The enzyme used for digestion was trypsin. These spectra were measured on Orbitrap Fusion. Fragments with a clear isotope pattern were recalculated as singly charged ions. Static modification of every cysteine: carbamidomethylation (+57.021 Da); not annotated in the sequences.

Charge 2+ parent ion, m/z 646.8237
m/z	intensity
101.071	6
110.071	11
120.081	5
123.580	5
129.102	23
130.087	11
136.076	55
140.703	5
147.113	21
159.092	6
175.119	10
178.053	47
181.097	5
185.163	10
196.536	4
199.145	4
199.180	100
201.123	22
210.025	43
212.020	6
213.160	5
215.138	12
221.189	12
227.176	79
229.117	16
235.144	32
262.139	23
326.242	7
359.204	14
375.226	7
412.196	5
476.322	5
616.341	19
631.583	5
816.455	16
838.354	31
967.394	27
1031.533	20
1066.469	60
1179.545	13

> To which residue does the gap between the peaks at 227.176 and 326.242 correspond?
The distance between the peaks is 99.066, which fits the residue mass of valine (V), 99.068.

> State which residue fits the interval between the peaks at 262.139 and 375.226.
The residue matching the gap of 113.087 is leucine or isoleucine (L/I), residue mass 113.084.

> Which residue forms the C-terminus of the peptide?
It is lysine (K).

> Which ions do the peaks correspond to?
{"y1+": 147.113, "y2+": 262.139, "y3+": 375.226, "y7+": 838.354, "y8+": 967.394, "y9+": 1066.469, "y10+": 1179.545, "b2+": 227.176, "b3+": 326.242, "y1-H2O+": 129.102, "y1-NH3+": 130.087, "a2+": 199.180, "LV-CO internal": 185.163, "VE-CO internal": 201.123, "LV internal": 213.160, "VE internal": 229.117}

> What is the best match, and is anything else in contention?
ILVESCTDIDK
Est. probability: 99%

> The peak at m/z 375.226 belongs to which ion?
m/z 375.226 corresponds to y3+, i.e. the last 3 residues (IDK), charge 1+.

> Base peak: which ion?
m/z 199.180 is labelled a2+, which refers to the first 2 residues (IL), charge 1+, minus CO.